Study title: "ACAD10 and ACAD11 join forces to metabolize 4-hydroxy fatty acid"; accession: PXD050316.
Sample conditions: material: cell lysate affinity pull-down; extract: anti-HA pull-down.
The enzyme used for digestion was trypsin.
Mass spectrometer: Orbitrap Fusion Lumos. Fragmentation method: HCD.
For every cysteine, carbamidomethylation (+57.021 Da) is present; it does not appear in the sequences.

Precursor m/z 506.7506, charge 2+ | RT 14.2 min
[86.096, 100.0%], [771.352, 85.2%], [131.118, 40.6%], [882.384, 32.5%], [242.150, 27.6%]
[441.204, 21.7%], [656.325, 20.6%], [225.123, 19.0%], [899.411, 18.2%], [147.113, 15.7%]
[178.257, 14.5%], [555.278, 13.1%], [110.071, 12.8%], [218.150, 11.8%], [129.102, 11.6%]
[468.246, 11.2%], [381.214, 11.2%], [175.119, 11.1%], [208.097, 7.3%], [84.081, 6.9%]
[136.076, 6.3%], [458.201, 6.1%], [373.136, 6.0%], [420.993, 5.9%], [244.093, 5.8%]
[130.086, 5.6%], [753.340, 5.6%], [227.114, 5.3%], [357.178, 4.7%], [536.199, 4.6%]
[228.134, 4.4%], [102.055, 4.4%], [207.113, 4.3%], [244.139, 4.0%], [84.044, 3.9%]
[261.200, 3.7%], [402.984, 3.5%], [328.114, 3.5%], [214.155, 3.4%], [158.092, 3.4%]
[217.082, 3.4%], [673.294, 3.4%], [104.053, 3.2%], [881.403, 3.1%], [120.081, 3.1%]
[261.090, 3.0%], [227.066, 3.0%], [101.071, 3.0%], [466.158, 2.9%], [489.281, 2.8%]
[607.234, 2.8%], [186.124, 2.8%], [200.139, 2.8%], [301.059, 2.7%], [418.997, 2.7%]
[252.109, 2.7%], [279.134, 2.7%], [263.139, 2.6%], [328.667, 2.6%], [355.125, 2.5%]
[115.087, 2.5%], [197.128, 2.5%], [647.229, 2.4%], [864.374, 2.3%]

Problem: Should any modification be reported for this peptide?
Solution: No modification to report.

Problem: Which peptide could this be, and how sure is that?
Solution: LQDTSSYAK
Confidence: 99%
Runners-up: none in contention

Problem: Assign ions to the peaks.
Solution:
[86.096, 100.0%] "imm L/I", [771.352, 85.2%] "y_7", [131.118, 40.6%] "?", [882.384, 32.5%] "y_8-NH3", [242.150, 27.6%] "b_2"
[441.204, 21.7%] "?", [656.325, 20.6%] "y_6", [225.123, 19.0%] "b_2-NH3", [899.411, 18.2%] "y_8", [147.113, 15.7%] "y_1"
[178.257, 14.5%] "?", [555.278, 13.1%] "y_5", [110.071, 12.8%] "?", [218.150, 11.8%] "y_2", [129.102, 11.6%] "y_1-H2O"
[468.246, 11.2%] "y_4", [381.214, 11.2%] "y_3", [175.119, 11.1%] "?", [208.097, 7.3%] "?", [84.081, 6.9%] "imm K-NH3"
[136.076, 6.3%] "imm Y", [458.201, 6.1%] "?", [373.136, 6.0%] "?", [420.993, 5.9%] "?", [244.093, 5.8%] "QD internal"
[130.086, 5.6%] "y_1-NH3", [753.340, 5.6%] "y_7-H2O", [227.114, 5.3%] "?", [357.178, 4.7%] "b_3", [536.199, 4.6%] "?"
[228.134, 4.4%] "?", [102.055, 4.4%] "?", [207.113, 4.3%] "?", [244.139, 4.0%] "?", [84.044, 3.9%] "imm Q-NH3"
[261.200, 3.7%] "?", [402.984, 3.5%] "?", [328.114, 3.5%] "?", [214.155, 3.4%] "a_2", [158.092, 3.4%] "?"
[217.082, 3.4%] "DT internal", [673.294, 3.4%] "?", [104.053, 3.2%] "?", [881.403, 3.1%] "y_8-H2O", [120.081, 3.1%] "?"
[261.090, 3.0%] "?", [227.066, 3.0%] "?", [101.071, 3.0%] "imm Q", [466.158, 2.9%] "?", [489.281, 2.8%] "?"
[607.234, 2.8%] "?", [186.124, 2.8%] "?", [200.139, 2.8%] "y_2-H2O", [301.059, 2.7%] "?", [418.997, 2.7%] "?"
[252.109, 2.7%] "?", [279.134, 2.7%] "?", [263.139, 2.6%] "?", [328.667, 2.6%] "y_6++", [355.125, 2.5%] "?"
[115.087, 2.5%] "?", [197.128, 2.5%] "?", [647.229, 2.4%] "?", [864.374, 2.3%] "?"

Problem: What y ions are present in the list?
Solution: y1, y2, y3, y4, y5, y6, y7 and y8.

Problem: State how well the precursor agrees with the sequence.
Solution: Expected m/z 506.7509; deviation -0.6 ppm.

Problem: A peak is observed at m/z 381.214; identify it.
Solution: The peak at m/z 381.214 comes from y_3, that is, the last 3 residues (YAK), charge 1+.